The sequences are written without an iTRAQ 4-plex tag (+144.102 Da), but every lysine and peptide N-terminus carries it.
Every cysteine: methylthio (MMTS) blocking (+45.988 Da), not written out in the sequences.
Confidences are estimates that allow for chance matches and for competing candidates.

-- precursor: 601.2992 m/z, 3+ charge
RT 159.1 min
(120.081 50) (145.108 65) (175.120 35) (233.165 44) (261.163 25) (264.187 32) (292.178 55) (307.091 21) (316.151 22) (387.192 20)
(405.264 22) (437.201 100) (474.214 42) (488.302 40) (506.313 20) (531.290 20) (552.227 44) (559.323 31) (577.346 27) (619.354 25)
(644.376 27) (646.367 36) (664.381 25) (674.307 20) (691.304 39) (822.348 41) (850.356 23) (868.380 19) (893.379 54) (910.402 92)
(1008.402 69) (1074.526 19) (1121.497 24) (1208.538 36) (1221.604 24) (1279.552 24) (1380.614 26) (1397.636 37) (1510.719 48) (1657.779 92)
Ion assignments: y1 +R = 175.12, y3 +IC = 437.20, y4 +D = 552.23, y7 +AMR = 910.40, y12 = 1397.64, y13 +L = 1510.72, b1 +F = 292.18, b2 +L = 405.26, b3 +T = 506.31, b4 +A = 577.35, b5 +S = 664.38, y2-NH3 = 307.09, y5-NH3 = 691.30, y6-NH3 = 822.35, y7-NH3 = 893.38, y8-NH3 = 1008.40, y9-NH3 = 1121.50, y10-NH3 = 1208.54, y11-NH3 = 1279.55, y12-NH3 = 1380.61, b3-H2O = 488.30, b5-H2O = 646.37, a1 = 264.19, int SLD = 316.15, int DAMR = 474.21, imm(F) = 120.08, cleaved tag = 145.11
Call: FLTASLDAMRDICR
Confidence: 0.50
Runners-up: FLTASIDAMRDICR (0.50)
These differ only by I and L, which have the same mass.

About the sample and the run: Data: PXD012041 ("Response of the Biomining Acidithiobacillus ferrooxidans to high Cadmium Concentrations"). The sample was taken from Acidithiobacillus ferrooxidans ATCC 53993. The study asks how the biomining acidophile Acidithiobacillus ferrooxidans ATCC 53993 copes with high cadmium concentrations. Cells grown without cadmium, cells adapted to 100 mM CdSO4 and cells given a 60 min shock in 75 mM CdSO4 were compared by iTRAQ 4-plex quantitative proteomics. The three labelled samples were pooled into one mix, which was injected three times as technical replicates. Sample conditions: strain: ATCC 53993; material: cells; itraq mix: control (114), adapted to 100 mM CdSO4 (115), 60 min shock in 75 mM CdSO4 (116). Enzymatic digestion was performed using trypsin. Spectra were acquired on TripleTOF 5600.